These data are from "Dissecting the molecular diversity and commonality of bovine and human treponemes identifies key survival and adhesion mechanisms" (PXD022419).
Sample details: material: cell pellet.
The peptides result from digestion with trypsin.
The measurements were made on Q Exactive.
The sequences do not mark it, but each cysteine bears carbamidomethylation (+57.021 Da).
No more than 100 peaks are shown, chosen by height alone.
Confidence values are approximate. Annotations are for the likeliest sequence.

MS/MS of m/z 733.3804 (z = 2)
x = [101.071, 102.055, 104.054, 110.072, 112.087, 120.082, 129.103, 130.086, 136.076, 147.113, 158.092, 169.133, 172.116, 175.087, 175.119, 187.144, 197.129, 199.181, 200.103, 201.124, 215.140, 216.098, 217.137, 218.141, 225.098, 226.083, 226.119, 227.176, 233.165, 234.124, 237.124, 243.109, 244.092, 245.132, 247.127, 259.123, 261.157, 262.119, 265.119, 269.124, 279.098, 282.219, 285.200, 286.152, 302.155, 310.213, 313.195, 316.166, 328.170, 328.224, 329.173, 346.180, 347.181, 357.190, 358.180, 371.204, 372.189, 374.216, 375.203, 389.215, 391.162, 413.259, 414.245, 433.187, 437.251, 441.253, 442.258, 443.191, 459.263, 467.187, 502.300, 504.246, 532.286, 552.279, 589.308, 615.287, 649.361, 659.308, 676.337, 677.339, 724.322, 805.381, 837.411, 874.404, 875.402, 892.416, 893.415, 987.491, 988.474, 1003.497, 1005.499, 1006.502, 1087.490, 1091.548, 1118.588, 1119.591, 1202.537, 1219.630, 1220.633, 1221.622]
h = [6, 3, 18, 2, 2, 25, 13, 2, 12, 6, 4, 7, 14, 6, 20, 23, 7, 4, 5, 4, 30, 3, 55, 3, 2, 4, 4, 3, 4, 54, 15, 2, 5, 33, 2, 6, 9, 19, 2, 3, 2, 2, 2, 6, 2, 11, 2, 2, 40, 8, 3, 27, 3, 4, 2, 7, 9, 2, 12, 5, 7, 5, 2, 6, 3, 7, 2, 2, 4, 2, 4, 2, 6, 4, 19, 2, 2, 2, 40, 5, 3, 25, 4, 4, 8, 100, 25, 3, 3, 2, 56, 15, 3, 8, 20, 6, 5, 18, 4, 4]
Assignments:
101.071 → Imm-Q
102.055 → Imm-E
120.082 → Imm-F
129.103 → y1-H2O
130.086 → y1-NH3
147.113 → y1
234.124 → a2
261.157 → y2
262.119 → b2
357.190 → b3-H2O
358.180 → b3-NH3
371.204 → y3-H2O
372.189 → y3-NH3
375.203 → b3
389.215 → y3
502.300 → y4
649.361 → y5
1091.548 → y9
Peptide call: NFIAQNEFIQNK [high, 99%]
Modifications: none
Elemental formula: C66H100N18O20
Calculated mass: 1464.7361 Da
Precursor error: +6.9 ppm
Matched intensity: 18%
Bonds covered: 7 of 11
Order not fixed by the main ion series: N1-F2, A4-E7
Apparently also in the isolation window: MLTLLSESGGTAQR, charge 2, m/z 732.38; its peaks: y1 175.119, b2 245.132, b3 346.180, y3 374.216, b4 459.263, y5 532.286, y6 589.308, y7 676.337, y8 805.381, y9 892.416, y10 1005.499, y11 1118.588, y12 1219.630